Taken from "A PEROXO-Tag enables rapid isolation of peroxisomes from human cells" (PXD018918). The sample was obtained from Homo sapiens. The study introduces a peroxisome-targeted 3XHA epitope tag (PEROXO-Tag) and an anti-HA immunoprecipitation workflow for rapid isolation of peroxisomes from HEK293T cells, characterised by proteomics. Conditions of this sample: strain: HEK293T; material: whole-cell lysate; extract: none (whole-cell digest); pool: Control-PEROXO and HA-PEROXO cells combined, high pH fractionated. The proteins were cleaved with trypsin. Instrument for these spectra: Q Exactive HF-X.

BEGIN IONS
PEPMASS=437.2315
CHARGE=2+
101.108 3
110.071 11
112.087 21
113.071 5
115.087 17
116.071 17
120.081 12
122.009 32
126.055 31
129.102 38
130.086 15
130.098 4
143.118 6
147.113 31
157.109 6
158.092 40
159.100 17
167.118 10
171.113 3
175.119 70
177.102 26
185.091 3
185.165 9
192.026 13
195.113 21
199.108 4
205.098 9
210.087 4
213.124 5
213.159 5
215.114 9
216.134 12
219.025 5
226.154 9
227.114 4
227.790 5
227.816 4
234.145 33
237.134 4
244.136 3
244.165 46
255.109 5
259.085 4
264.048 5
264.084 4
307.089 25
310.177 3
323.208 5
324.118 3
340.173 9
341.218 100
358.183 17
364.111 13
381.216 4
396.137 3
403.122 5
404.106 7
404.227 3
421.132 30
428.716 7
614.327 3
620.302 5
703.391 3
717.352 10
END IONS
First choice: RPPC(mmts)KAR (uncertain) / RPSETAGR (outside chance)
Measured neutral mass: 872.448 Da
Annotated peaks (first sequence): [(101.108, "imm(K)"), (112.087, "imm(R-NH3)"), (157.109, "y1-H2O+"), (158.092, "y1-NH3+"), (175.119, "y1+"), (237.134, "b2-NH3+"), (428.716, "precursor-NH3++"), (620.302, "y5+"), (717.352, "y6+")]